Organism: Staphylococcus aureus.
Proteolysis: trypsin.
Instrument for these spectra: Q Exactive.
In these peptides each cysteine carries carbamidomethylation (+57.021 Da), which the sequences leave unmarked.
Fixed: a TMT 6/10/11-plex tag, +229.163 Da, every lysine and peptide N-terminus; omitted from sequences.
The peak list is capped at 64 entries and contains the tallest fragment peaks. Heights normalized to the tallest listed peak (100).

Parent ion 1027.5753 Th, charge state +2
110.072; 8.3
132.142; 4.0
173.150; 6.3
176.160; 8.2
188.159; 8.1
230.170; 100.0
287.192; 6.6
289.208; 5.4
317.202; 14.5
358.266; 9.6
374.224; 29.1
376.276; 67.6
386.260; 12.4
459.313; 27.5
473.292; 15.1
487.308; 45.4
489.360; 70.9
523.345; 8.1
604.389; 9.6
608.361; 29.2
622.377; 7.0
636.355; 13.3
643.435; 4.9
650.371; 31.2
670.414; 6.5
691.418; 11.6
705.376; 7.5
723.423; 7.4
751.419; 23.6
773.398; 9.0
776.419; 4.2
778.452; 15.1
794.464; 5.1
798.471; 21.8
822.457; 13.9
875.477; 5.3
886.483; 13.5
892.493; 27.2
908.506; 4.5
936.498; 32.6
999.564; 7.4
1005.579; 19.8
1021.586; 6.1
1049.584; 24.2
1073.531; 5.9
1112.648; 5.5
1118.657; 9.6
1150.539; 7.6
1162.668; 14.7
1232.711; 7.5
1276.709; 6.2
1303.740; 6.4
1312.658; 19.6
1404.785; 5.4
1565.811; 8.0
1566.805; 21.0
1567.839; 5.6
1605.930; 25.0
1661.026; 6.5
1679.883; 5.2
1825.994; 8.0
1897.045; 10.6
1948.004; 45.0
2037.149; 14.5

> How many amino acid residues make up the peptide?
Residue count: 15.

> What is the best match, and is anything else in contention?
SGIYTANLINSSDIK
Confidence in the match: 0.90

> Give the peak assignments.
376.276 y1
489.360 y2
604.389 y3
691.418 y4
778.452 y5
892.493 y6
1005.579 y7
1118.657 y8
1232.711 y9
1303.740 y10
1404.785 y11
317.202 b1
374.224 b2
487.308 b3
650.371 b4
751.419 b5
822.457 b6
936.498 b7
1049.584 b8
1162.668 b9
1276.709 b10
1565.811 b13
358.266 y1-H2O
289.208 a1
459.313 a3
622.377 a4
723.423 a5
794.464 a6
908.506 a7
1021.586 a8
230.170 intact tag

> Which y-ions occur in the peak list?
y1, y2, y3, y4, y5, y6, y7, y8, y9, y10 and y11.